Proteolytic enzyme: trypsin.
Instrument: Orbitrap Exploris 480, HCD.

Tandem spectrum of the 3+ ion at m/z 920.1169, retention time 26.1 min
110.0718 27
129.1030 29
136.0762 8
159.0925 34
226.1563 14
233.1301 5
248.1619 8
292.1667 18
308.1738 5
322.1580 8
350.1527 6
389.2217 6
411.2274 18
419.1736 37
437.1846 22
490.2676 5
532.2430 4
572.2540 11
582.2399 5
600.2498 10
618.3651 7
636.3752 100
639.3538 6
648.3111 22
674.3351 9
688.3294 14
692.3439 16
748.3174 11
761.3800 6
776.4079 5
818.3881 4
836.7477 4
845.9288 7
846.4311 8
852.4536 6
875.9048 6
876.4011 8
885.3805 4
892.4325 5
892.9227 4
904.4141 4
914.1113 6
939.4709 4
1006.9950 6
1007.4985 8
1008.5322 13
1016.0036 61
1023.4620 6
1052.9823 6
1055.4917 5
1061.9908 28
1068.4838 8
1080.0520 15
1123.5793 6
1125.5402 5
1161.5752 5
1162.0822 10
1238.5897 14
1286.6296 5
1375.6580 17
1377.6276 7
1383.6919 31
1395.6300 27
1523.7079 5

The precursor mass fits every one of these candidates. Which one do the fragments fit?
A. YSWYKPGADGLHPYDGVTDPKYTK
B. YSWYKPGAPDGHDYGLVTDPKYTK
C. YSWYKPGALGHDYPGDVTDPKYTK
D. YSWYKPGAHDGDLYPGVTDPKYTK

Selected: A, YSWYKPGADGLHPYDGVTDPKYTK. Number of matched b and y ions: 23 for A, 11 for B, 17 for C and 13 for D.

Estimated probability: 0.99
Ions assigned: 248.1619 = y2 | 411.2274 = y3 | 636.3752 = y5 | 852.4536 = y7 | 1008.5322 = y9 | 1123.5793 = y10 | 1286.6296 = y11 | 1383.6919 = y12 | 692.3439 = y12(2+) | 845.9288 = y15(2+) | 1016.0036 = y19(2+) | 1080.0520 = y20(2+) | 1161.5752 = y21(2+) | 836.7477 = y22(3+) | 437.1846 = b3 | 600.2498 = b4 | 1068.4838 = b9 | 1238.5897 = b11 | 1375.6580 = b12 | 688.3294 = b12(2+) | 818.3881 = b14(2+) | 875.9048 = b15(2+) | 904.4141 = b16(2+) | 1061.9908 = b19(2+) | 129.1030 = y1-H2O | 618.3651 = y5-H2O | 1006.9950 = y19-H2O(2+) | 1007.4985 = y19-NH3(2+) | 419.1736 = b3-H2O | 582.2399 = b4-H2O | 1052.9823 = b19-H2O(2+) | 572.2540 = a4 | 914.1113 = precursor-H2O(3+) | 226.1563 = KP internal | 292.1667 = YK internal | 308.1738 = GLH internal | 322.1580 = WY-CO internal | 350.1527 = WY internal | 389.2217 = YKP internal | 490.2676 = PKYT internal | 532.2430 = PYDGV internal | 110.0718 = imm. H | 136.0762 = imm. Y | 159.0925 = imm. W | 846.4311 = y15(2+) iso1 | 876.4011 = b15(2+) iso1 | 1162.0822 = y21(2+) iso1